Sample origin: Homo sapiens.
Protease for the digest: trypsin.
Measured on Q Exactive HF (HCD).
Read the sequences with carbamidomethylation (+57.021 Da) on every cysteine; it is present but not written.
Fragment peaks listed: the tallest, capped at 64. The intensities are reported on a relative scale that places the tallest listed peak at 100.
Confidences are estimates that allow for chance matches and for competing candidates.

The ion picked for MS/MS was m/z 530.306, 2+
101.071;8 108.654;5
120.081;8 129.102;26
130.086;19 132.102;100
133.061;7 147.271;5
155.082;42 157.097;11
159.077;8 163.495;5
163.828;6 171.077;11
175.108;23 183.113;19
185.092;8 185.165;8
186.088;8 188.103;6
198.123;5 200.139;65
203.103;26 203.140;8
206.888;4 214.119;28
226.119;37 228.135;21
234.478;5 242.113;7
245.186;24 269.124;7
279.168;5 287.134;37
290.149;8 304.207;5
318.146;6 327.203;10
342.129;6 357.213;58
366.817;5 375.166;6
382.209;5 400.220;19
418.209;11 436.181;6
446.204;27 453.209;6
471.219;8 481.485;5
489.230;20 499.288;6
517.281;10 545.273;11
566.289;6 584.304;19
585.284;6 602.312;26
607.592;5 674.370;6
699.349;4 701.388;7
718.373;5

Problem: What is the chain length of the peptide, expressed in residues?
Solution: It has 10 residues.

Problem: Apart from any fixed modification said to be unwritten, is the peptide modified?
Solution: No, none to report.

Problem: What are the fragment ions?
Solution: 101.071: Imm-Q, 132.102: y1, 175.108: a2, 185.092: b2-H2O, 203.103: b2, 245.186: y2, 269.124: int(TGQ-H2O), 287.134: int(TGQ), 327.203: int(IVN), 400.220: int(TGQI), 471.219: b5-H2O, 489.230: b5, 584.304: b6-H2O, 585.284: b6-NH3, 602.312: b6, 701.388: b7

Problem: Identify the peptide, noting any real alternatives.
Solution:
- TTTGQIVNLL - very high

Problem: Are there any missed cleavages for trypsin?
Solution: Missed cleavages: none.

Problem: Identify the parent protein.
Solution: ATP-binding cassette sub-family C member 4 (ABCC4, O15439), residues 189 to 198.